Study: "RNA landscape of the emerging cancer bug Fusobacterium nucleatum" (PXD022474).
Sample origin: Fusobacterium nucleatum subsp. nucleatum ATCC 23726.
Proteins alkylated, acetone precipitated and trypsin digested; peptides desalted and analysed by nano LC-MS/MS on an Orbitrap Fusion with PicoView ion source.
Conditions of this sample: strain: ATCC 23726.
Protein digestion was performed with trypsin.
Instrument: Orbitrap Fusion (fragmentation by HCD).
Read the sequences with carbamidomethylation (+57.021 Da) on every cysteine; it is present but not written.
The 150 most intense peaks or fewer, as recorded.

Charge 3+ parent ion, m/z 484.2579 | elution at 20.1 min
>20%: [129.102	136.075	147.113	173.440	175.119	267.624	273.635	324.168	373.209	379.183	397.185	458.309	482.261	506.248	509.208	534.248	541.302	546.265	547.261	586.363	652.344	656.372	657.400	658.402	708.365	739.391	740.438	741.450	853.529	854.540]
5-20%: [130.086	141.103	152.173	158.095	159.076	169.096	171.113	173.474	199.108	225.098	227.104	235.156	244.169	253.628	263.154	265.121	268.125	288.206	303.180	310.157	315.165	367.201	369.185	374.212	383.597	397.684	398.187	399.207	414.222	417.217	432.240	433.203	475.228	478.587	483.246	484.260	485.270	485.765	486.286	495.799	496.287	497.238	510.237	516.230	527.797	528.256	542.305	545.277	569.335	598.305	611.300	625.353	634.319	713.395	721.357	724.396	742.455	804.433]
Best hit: HSTAHLM[+15.9949]AQAVLR [99%]
Modifications: oxidation on M7
Elemental formula: C61H103N21O18S
Monoisotopic mass: 1449.7511 Da
Precursor mass error: +0.6 ppm
Explained intensity: 41%
Bonds covered: 9 of 12
From protein: Threonine--tRNA ligase (thrS, Q8RFS6)
Residues: 54-66
Organism: Fusobacterium nucleatum
Residues the ladder does not order: H1-S2, T3-A4, A10-V11
Peak assignments:
175.119 → y1
288.206 → y2
458.309 → y4
586.363 → y5
657.400 → y6
804.433 → y7
527.797 → y9^2+
225.098 → b2
397.185 → b4
534.248 → b5
267.624 → b5^2+
324.168 → b6^2+
433.203 → b8^2+
497.238 → b9^2+
158.095 → y1-NH3
569.335 → y5-NH3
740.438 → y7-CH4SO
853.529 → y8-CH4SO
495.799 → y9-CH4SO^2+
516.230 → b5-H2O
315.165 → b6-H2O^2+
506.248 → a5
478.587 → precursor-NH3^3+
484.260 → precursor^3+
398.187 → HLM[+15.9949] internal
268.125 → b5^2+ iso1
658.402 → y6 iso1
854.540 → y8-CH4SO iso1